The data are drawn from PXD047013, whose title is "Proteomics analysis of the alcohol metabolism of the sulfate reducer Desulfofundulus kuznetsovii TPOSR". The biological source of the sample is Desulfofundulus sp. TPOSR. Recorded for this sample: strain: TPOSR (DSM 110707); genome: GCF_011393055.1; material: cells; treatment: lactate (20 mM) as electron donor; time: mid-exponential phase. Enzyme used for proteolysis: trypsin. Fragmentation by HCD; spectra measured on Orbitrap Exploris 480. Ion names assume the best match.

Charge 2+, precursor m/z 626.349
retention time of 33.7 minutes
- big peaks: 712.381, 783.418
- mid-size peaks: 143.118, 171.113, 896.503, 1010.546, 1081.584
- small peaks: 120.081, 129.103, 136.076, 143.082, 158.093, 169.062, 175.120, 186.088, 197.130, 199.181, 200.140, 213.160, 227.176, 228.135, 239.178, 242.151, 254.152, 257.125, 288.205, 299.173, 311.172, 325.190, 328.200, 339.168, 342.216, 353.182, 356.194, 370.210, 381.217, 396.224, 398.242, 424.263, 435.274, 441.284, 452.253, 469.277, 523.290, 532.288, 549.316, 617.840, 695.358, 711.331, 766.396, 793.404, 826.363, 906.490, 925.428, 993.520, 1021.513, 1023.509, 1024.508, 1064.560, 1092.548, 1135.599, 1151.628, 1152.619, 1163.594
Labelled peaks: y1 at 175.120, y2 at 288.205, y3 at 435.274, y4 at 549.316, y5 at 712.381, y6 at 783.418, y7 at 896.503, y8 at 1010.546, y9 at 1081.584, y10 at 1152.619, b2 at 171.113, b3 at 242.151, b4 at 356.194, b5 at 469.277, y1-NH3 at 158.093, y4-NH3 at 532.288, y5-NH3 at 695.358, y6-NH3 at 766.396, y8-NH3 at 993.520, y9-NH3 at 1064.560, y10-NH3 at 1135.599, b4-NH3 at 339.168, b5-NH3 at 452.253, b6-NH3 at 523.290, a2 at 143.118, a4 at 328.200, a5 at 441.284, prec-NH3++ at 617.840, int(AA) at 143.082, int(AN) at 186.088, int(NL-CO) at 200.140, int(NL) at 228.135, int(AAN) at 257.125, int(ANL) at 299.173, int(AANL) at 370.210, imm F at 120.081, imm Y at 136.076
Candidate peptides:
* VAANLAYNFLR | 99%
Modifications: none
Molecular formula: C58H90N16O15
Calculated monoisotopic mass: 1250.6772 Da
Cleavages seen: 10 of 10
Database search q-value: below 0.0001
Protein: Sigma-70 family RNA polymerase sigma factor (GFC01_12180, A0A6N7ISF3)
Observed mass: 1250.683 Da
Stretches of unproven order: none